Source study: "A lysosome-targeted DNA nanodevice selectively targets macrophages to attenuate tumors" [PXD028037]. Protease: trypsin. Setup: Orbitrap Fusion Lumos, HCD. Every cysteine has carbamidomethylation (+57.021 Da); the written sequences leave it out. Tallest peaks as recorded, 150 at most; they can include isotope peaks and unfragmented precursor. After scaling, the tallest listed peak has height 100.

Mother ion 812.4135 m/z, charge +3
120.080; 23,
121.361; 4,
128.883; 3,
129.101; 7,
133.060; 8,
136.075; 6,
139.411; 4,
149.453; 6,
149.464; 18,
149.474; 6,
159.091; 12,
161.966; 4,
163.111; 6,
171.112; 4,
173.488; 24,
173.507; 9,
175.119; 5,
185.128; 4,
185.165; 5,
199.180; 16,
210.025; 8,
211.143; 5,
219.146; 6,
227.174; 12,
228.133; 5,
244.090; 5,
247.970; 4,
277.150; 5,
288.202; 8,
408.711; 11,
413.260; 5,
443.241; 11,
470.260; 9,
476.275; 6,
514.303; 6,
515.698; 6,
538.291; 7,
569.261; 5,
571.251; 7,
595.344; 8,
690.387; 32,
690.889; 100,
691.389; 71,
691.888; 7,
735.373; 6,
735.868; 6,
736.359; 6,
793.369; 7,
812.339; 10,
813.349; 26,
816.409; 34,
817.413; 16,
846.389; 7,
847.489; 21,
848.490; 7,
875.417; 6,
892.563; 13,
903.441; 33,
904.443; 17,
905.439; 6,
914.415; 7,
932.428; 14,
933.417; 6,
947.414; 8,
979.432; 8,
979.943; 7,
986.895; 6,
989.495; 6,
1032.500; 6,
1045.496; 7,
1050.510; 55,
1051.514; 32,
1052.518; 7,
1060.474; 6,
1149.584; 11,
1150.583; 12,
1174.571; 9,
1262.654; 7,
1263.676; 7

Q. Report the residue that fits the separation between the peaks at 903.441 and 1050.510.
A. The gap equals 147.069 and corresponds to phenylalanine (F), which has a residue mass of 147.068.

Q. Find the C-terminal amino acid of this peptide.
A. Lysine (K)

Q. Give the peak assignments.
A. 476.275 y4+, 816.409 y7+ +PNE, 408.711 y7++, 903.441 y8+ +S, 1050.510 y9+ +F, 1149.584 y10+ +V, 1262.654 y11+ +L, 227.174 b2+ +II, 413.260 b3+ +W, 514.303 b4+ +T, 875.417 b8+, 932.428 b9+ +G, 1045.496 b10+ +L, 129.101 y1-H2O+, 1032.500 y9-H2O+, 914.415 b9-H2O+, 199.180 a2+, 228.133 int(GGL), 569.261 int(PNEEV), 120.080 F immonium, 159.091 W immonium, 817.413 y7+ M+1, 904.443 y8+ M+1, 905.439 y8+ M+2, 1051.514 y9+ M+1, 1052.518 y9+ M+2, 1150.583 y10+ M+1

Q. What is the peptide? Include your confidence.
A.
* IIWTSGCGGLQLVFSPNEEVTK (0.99)

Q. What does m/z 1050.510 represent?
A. That peak, m/z 1050.510, is y9+: the last 9 residues (FSPNEEVTK), charge 1+.